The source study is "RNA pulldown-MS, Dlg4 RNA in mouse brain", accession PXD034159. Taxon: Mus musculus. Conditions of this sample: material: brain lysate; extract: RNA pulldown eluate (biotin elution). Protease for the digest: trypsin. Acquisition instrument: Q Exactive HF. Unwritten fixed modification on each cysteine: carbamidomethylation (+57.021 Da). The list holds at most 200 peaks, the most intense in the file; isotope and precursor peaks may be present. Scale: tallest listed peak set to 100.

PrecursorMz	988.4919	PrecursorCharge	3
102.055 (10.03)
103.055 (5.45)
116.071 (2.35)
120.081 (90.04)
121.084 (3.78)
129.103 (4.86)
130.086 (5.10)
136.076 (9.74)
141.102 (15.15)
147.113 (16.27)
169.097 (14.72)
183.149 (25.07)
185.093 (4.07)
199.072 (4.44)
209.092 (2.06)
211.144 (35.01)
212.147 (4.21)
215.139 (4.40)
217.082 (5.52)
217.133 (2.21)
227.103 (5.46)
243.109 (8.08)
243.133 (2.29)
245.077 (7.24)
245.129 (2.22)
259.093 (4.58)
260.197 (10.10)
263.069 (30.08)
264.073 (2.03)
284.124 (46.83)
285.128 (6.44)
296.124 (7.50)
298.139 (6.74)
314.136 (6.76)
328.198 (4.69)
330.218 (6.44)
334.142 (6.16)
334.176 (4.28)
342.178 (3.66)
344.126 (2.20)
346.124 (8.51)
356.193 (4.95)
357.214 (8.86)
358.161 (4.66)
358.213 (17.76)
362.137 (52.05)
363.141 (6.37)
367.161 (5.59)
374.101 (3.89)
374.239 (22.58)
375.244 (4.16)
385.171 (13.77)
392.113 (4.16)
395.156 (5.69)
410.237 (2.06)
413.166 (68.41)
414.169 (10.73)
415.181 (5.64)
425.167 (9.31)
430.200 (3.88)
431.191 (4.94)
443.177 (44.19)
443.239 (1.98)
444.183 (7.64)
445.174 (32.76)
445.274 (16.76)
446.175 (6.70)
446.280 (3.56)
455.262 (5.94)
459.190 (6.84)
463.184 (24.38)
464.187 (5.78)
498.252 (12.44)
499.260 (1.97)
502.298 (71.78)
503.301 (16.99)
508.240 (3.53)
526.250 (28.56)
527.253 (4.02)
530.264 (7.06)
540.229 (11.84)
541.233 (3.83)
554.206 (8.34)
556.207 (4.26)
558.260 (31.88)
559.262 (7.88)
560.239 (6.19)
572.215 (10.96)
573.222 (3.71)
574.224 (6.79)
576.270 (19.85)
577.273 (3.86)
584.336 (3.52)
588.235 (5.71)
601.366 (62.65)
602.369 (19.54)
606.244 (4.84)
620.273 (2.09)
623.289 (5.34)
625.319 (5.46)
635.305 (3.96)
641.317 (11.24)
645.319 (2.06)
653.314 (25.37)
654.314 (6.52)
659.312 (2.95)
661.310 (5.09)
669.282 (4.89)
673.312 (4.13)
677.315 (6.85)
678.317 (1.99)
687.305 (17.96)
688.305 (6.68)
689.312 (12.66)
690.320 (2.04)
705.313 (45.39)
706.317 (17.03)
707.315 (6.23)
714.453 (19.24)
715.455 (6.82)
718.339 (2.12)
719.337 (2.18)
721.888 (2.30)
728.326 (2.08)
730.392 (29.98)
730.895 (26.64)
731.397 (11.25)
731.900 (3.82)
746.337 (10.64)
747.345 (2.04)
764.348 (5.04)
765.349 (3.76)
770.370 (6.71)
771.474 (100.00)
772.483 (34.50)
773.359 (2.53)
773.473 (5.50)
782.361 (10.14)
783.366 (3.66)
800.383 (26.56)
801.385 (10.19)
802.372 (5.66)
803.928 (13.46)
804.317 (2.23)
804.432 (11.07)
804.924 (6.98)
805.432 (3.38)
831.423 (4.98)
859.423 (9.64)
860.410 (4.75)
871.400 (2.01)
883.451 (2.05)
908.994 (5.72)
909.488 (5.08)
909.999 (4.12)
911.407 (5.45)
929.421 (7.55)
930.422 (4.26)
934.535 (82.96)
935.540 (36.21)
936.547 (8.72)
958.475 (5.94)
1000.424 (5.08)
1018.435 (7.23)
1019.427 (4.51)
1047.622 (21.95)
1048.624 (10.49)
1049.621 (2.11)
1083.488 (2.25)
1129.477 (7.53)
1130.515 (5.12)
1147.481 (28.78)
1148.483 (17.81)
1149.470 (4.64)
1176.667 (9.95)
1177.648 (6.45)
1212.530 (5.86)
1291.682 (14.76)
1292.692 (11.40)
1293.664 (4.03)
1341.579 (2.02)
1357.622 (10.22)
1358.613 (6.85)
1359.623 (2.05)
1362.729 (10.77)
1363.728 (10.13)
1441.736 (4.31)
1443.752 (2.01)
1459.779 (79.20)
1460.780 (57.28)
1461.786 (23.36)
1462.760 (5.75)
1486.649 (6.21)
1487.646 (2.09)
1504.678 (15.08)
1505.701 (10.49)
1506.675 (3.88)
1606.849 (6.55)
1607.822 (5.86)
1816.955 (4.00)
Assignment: M(ox)DVTIEPSEEPLFPADELYGIVGANLK
Confidence: 0.99
Modified residues: oxidation on M1
Intensity explained: 82%
Bonds covered: 23 of 26
Neutral mass: 2962.454 Da
Stretches of unproven order: M1-D2, S8-E9, P11-L12
Peaks accounted for: 102.055 = immonium E, 120.081 = immonium F, 121.084 = immonium F isotope, 129.103 = y1-H2O, 130.086 = y1-NH3, 136.076 = immonium Y, 141.102 = internal PA-CO, 147.113 = y1, 169.097 = internal PA, 183.149 = internal PL-CO, 185.093 = internal PS, 199.072 = b2-CH4SO, 209.092 = internal EP-H2O, 211.144 = internal PL, 212.147 = internal PL isotope, 215.139 = internal TI, 217.082 = internal SE, 217.133 = internal FP-CO, 227.103 = internal EP, 243.109 = internal GAN, 243.133 = internal IE, 245.077 = internal DE, 245.129 = internal FP, 259.093 = internal EE, 260.197 = y2, 263.069 = b2, 264.073 = b2 isotope, 284.124 = internal PAD, 285.128 = internal PAD isotope, 296.124 = internal EPS-H2O, 298.139 = b3-CH4SO, 314.136 = internal EPS, 334.142 = a3, 334.176 = internal LYG, 342.178 = internal VGAN, 344.126 = b3-H2O, 346.124 = internal SEE, 356.193 = internal GANL, 357.214 = y3-NH3, 358.161 = internal DEL, 358.213 = internal PLF, 362.137 = b3, 363.141 = b3 isotope, 374.239 = y3, 375.244 = y3 isotope, 413.166 = internal PADE, 414.169 = internal PADE isotope, 431.191 = internal FPAD, 443.177 = internal EPSE, 444.183 = internal EPSE isotope, 445.174 = b4-H2O, 445.274 = y4, 446.175 = b4-H2O isotope, 446.280 = y4 isotope, 455.262 = internal PLFP, 463.184 = b4, 464.187 = b4 isotope, 502.298 = y5, 503.301 = y5 isotope, 526.250 = internal PADEL, 527.253 = internal PADEL isotope, 540.229 = internal PSEEP, 541.233 = internal PSEEP isotope, 558.260 = b5-H2O, 559.262 = b5-H2O isotope, 576.270 = b5, 577.273 = b5 isotope, 584.336 = y6-NH3, 601.366 = y6, 602.369 = y6 isotope, 641.317 = b6-CH4SO, 653.314 = internal PSEEPL, 654.314 = internal PSEEPL isotope, 677.315 = a6, 678.317 = a6 isotope, 687.305 = b6-H2O, 688.305 = b6-H2O isotope, 689.312 = internal PADELY, 690.320 = internal PADELY isotope, 705.313 = b6, 706.317 = b6 isotope, 707.315 = b6 2nd isotope, 714.453 = y7, 715.455 = y7 isotope, 721.888 = y14-NH3++, 730.392 = y14++, 730.895 = y14++ isotope, 731.397 = y14++ 2nd isotope, 731.900 = y14++ 3rd isotope, 771.474 = y8, 772.483 = y8 isotope, 802.372 = b7, 803.928 = y15++, 804.432 = y15++ isotope, 908.994 = y17++, 909.488 = y17++ isotope, 934.535 = y9, 935.540 = y9 isotope, 936.547 = y9 2nd isotope, 1000.424 = b9-H2O, 1018.435 = b9, 1047.622 = y10, 1048.624 = y10 isotope, 1049.621 = y10 2nd isotope, 1083.488 = b10-CH4SO, 1129.477 = b10-H2O, 1147.481 = b10, 1148.483 = b10 isotope, 1176.667 = y11, 1291.682 = y12, 1292.692 = y12 isotope, 1357.622 = b12, 1362.729 = y13, 1363.728 = y13 isotope, 1459.779 = y14, 1460.780 = y14 isotope, 1461.786 = y14 2nd isotope, 1504.678 = b13, 1606.849 = y15